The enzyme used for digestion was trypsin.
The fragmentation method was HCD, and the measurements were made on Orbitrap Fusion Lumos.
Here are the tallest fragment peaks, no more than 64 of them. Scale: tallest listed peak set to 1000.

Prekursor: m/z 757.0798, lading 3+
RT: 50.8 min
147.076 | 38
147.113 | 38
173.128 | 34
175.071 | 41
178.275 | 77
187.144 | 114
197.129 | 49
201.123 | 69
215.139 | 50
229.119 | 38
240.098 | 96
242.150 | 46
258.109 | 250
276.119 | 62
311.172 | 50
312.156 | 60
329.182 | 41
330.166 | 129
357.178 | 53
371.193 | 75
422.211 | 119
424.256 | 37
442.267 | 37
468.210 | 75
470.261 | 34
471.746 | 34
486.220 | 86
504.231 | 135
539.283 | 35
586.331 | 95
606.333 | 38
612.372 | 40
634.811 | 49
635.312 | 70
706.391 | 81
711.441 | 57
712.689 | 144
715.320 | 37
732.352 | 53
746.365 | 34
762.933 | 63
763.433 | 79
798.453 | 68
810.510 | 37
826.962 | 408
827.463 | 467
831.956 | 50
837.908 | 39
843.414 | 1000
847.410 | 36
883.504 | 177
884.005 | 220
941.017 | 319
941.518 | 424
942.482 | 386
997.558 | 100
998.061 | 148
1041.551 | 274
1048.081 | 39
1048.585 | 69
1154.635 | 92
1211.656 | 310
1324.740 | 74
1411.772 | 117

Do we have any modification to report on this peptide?
Yes, modified as follows: carbamidomethylation on C17.

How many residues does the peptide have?
22 residues in total.

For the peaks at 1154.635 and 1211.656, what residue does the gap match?
Difference 57.021, in line with glycine (G) (residue mass 57.021).

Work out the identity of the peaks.
y1 147.113, y5 586.331, y6 746.365, y7 843.414, y7(2+) 422.211, y8 942.482, y8(2+) 471.746, y9 1041.551, y10 1154.635, y11 1211.656, y11(2+) 606.333, y12 1324.740, y13 1411.772, y13(2+) 706.391, y14(2+) 762.933, y15(2+) 798.453, y16(2+) 826.962, y17(2+) 883.504, y18(2+) 941.017, y19(2+) 997.558, y20(2+) 1048.081, b2 175.071, b3 276.119, b5 504.231, b3-18 258.109, b4-18 371.193, b5-18 486.220, a2 147.076, LS-28 internal 173.128, TL-28 internal 187.144, VP internal 197.129, LS internal 201.123, TL internal 215.139, LD internal 229.119, IGA internal 242.150, TLD-18 internal 312.156, GALS internal 329.182, TLD internal 330.166, DIGA internal 357.178, y14(2+) isotope 763.433, y16(2+) isotope 827.463, y17(2+) isotope 884.005, y18(2+) isotope 941.518, y19(2+) isotope 998.061, y20(2+) isotope 1048.585

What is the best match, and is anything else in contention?
1) SSTLDIGALSLGLVVPC(+57.02)PERGK (99%)

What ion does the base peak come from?
The peak at m/z 843.414 comes from y7, that is, the last 7 residues (PCPERGK), charge 1+.

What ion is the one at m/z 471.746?
m/z 471.746, ion y8(2+), the last 8 residues (VPCPERGK), charge 2+.